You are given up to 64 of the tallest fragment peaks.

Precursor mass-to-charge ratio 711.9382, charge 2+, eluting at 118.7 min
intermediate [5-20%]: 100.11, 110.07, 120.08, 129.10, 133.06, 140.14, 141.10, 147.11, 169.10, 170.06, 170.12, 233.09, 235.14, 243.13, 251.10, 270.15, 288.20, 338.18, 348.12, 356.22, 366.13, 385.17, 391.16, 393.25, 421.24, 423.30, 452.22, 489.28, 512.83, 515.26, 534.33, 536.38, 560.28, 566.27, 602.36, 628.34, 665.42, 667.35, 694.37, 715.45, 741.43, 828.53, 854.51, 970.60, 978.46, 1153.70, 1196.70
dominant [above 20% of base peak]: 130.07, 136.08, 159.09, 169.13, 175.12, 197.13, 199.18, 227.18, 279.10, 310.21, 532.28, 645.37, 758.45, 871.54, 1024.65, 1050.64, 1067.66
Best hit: LLEPVLLLGK[Carbamyl]ER
Confidence: highly likely
Calculated mass: 1421.8606 Da
Precursor mass error: +0.9 ppm
Bonds covered: 8 of 11
From protein: Small ribosomal subunit protein uS9 (RPS16, P62249)
Position in protein: 51-62
Organism: Homo sapiens
Measured neutral mass: 1421.862 Da
Order not fixed by the main ion series: G9-E11
Identified fragments: 199.18 a2; 1067.66 y9; 227.18 b2; 645.37 y5; 532.28 y4; 758.45 y6; 871.54 y7; 169.13 int(PV-CO); 175.12 y1; 197.13 int(PV); 310.21 int(PVL); 1050.64 y9-NH3; 534.33 y9++; 423.30 int(PVLL); 1196.70 y10; 628.34 y5-NH3; 356.22 b3; 515.26 y4-NH3; 970.60 y8; 854.51 y7-NH3; 536.38 int(PVLLL); 741.43 y6-NH3; 243.13 int(LE); 665.42 b6

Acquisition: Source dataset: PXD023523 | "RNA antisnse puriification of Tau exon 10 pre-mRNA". Source species: Homo sapiens. Sample details: strain: SH-SY5Y; material: cells; genotype: stably expressing Tau minigene; treatment: GAPDH mRNA probe pull-down (control); extract: RNA antisense purification after UV crosslinking. The peptides result from digestion with trypsin. The measurements used Q Exactive HF as the mass spectrometer and HCD for fragmentation.